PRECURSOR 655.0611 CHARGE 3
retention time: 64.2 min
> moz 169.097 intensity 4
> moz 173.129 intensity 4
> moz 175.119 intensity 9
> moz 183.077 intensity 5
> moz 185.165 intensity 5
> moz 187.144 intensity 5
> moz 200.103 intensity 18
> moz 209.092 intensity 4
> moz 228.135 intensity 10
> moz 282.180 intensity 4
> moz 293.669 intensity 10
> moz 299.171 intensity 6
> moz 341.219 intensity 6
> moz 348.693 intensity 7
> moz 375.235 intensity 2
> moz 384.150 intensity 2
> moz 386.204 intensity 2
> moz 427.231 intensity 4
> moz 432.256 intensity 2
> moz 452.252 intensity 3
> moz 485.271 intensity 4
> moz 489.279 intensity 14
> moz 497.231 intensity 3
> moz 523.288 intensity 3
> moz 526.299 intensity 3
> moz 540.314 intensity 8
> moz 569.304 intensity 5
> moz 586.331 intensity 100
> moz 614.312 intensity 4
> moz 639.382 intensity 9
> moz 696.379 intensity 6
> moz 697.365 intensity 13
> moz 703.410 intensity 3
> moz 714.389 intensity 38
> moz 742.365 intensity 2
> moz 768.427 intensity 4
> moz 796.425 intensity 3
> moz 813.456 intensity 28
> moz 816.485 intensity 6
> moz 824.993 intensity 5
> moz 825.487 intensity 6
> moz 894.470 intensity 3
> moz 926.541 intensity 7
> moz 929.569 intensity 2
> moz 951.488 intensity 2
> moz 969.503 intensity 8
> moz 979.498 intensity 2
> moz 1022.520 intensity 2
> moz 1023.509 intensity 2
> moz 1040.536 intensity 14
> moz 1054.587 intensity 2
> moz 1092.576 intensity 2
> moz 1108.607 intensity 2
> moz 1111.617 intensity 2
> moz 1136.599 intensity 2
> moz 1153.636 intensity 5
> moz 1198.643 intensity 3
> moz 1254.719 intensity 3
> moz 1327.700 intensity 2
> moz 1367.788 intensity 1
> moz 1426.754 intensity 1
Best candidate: SVKPAIITSHLIQLSLSR - 0.90
PTMs: none
Chemical formula: C88H155N25O25
Error: -0.6 ppm
Explained intensity: 9%
Bond coverage: 8 of 17
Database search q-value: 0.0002
From protein: Ribonuclease P protein subunit p38 (Rpp38, Q80UU2)
Position in protein: 132-149
Species: Mus musculus
Fragment matches:
> moz 169.097 intensity 4 annotation b2-H2O
> moz 173.129 intensity 4 annotation n/a
> moz 175.119 intensity 9 annotation y1
> moz 183.077 intensity 5 annotation n/a
> moz 185.165 intensity 5 annotation n/a
> moz 187.144 intensity 5 annotation n/a
> moz 200.103 intensity 18 annotation n/a
> moz 209.092 intensity 4 annotation n/a
> moz 228.135 intensity 10 annotation n/a
> moz 282.180 intensity 4 annotation n/a
> moz 293.669 intensity 10 annotation n/a
> moz 299.171 intensity 6 annotation n/a
> moz 341.219 intensity 6 annotation n/a
> moz 348.693 intensity 7 annotation n/a
> moz 375.235 intensity 2 annotation y3
> moz 384.150 intensity 2 annotation n/a
> moz 386.204 intensity 2 annotation n/a
> moz 427.231 intensity 4 annotation n/a
> moz 432.256 intensity 2 annotation n/a
> moz 452.252 intensity 3 annotation n/a
> moz 485.271 intensity 4 annotation n/a
> moz 489.279 intensity 14 annotation n/a
> moz 497.231 intensity 3 annotation n/a
> moz 523.288 intensity 3 annotation n/a
> moz 526.299 intensity 3 annotation n/a
> moz 540.314 intensity 8 annotation n/a
> moz 569.304 intensity 5 annotation n/a
> moz 586.331 intensity 100 annotation n/a
> moz 614.312 intensity 4 annotation n/a
> moz 639.382 intensity 9 annotation n/a
> moz 696.379 intensity 6 annotation n/a
> moz 697.365 intensity 13 annotation n/a
> moz 703.410 intensity 3 annotation y6
> moz 714.389 intensity 38 annotation n/a
> moz 742.365 intensity 2 annotation n/a
> moz 768.427 intensity 4 annotation n/a
> moz 796.425 intensity 3 annotation n/a
> moz 813.456 intensity 28 annotation n/a
> moz 816.485 intensity 6 annotation y7
> moz 824.993 intensity 5 annotation y15^2
> moz 825.487 intensity 6 annotation y15^2+i
> moz 894.470 intensity 3 annotation n/a
> moz 926.541 intensity 7 annotation n/a
> moz 929.569 intensity 2 annotation y8
> moz 951.488 intensity 2 annotation n/a
> moz 969.503 intensity 8 annotation n/a
> moz 979.498 intensity 2 annotation n/a
> moz 1022.520 intensity 2 annotation n/a
> moz 1023.509 intensity 2 annotation n/a
> moz 1040.536 intensity 14 annotation n/a
> moz 1054.587 intensity 2 annotation n/a
> moz 1092.576 intensity 2 annotation n/a
> moz 1108.607 intensity 2 annotation n/a
> moz 1111.617 intensity 2 annotation n/a
> moz 1136.599 intensity 2 annotation n/a
> moz 1153.636 intensity 5 annotation n/a
> moz 1198.643 intensity 3 annotation n/a
> moz 1254.719 intensity 3 annotation y11
> moz 1327.700 intensity 2 annotation n/a
> moz 1367.788 intensity 1 annotation y12
> moz 1426.754 intensity 1 annotation n/a

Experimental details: The sample is from Mus musculus. Sample conditions: material: nuclear extract; extract: GFP-trap immunoprecipitate. The proteins had been digested by trypsin. The fragmentation method was HCD, and the measurements were made on Q Exactive HF-X.